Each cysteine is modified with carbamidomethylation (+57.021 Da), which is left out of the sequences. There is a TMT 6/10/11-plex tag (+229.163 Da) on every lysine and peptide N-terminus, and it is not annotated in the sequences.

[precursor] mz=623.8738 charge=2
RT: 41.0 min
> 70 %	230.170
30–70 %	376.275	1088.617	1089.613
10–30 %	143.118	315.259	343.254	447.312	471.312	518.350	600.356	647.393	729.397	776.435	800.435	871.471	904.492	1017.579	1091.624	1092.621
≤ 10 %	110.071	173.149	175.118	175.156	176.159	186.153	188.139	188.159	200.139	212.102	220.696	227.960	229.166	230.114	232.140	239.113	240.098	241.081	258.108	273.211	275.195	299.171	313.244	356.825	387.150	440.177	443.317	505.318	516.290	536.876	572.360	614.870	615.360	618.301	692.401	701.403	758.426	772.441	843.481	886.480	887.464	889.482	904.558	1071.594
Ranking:
1. LQEEAAK: 0.99
PTMs: only the fixed ones; Molecular formula: C49[13C]8H97N11[15N]2O17; Monoisotopic mass: 1245.7334 Da; Error: -0.3 ppm; Intensity explained: 62%; Bonds covered: 6 of 6; Precursor neutral mass: 1245.733 Da; Order taken from the database: none
Peak identities: 230.114 -> int(QE-CO), 230.170 -> intact tag, 240.098 -> int(QE-H2O), 258.108 -> int(QE), 315.259 -> a1, 343.254 -> b1, 376.275 -> y1, 387.150 -> int(QEE), 443.317 -> a2, 447.312 -> y2, 471.312 -> b2, 518.350 -> y3, 572.360 -> a3, 600.356 -> b3, 614.870 -> prec-H2O++, 615.360 -> prec-NH3++, 647.393 -> y4, 701.403 -> a4, 729.397 -> b4, 758.426 -> y5-H2O, 772.441 -> a5, 776.435 -> y5, 800.435 -> b5, 843.481 -> a6, 871.471 -> b6, 886.480 -> y6-H2O, 887.464 -> y6-NH3, 904.492 -> y6

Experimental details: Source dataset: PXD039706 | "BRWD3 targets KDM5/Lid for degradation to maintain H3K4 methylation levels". The analysed material came from Drosophila melanogaster. Conditions of this sample: material: embryos; time: 18-24 h after egg laying; extract: anti-HA immunoprecipitation; mixed conditions: BRWD3-HA IP and Oregon-R control IP, 3 replicates each. Proteins were cut into peptides with trypsin. The fragmentation method was HCD, and the measurements were made on Orbitrap Fusion.